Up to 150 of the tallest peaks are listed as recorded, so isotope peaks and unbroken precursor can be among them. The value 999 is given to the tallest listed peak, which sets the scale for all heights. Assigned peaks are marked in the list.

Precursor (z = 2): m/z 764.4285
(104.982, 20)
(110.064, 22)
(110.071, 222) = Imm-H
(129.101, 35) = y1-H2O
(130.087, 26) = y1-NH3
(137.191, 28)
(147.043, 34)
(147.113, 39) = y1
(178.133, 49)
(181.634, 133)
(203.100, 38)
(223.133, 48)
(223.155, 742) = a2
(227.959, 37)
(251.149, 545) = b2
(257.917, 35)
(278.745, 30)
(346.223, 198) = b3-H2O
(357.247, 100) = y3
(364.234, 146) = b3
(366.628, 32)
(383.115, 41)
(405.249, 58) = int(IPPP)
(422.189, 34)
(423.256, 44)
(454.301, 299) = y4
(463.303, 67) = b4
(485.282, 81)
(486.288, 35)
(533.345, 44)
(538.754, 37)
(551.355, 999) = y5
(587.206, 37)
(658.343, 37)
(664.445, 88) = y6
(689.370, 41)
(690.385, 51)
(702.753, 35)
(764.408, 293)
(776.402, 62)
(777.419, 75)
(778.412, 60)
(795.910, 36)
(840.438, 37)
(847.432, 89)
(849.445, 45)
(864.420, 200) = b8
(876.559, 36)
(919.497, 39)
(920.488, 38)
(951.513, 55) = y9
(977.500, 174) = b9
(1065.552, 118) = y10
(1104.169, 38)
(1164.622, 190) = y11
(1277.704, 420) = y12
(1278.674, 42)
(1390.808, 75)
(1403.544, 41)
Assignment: HIIVNGDDIPPPIK
Match confidence: 99%
Modified residues: none; Formula: C70H114N18O20; Calculated mass: 1526.8457 Da; Explained intensity: 70%; Cleavages seen: 9 of 13; Protein match: DEAD-box ATP-dependent RNA helicase 35 (RH35, Q9LU46); Protein positions: 133-146; Observed mass: 1526.842 Da; Cleavage: one end was not made by the enzyme; Order not fixed by the main ion series: H1-I2, G6-D8, P12-I13

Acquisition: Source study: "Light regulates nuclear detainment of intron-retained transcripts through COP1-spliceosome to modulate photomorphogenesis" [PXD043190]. The sample was sourced from Arabidopsis thaliana. Protease: trypsin. Note that the data were acquired on Orbitrap Fusion with HCD fragmentation.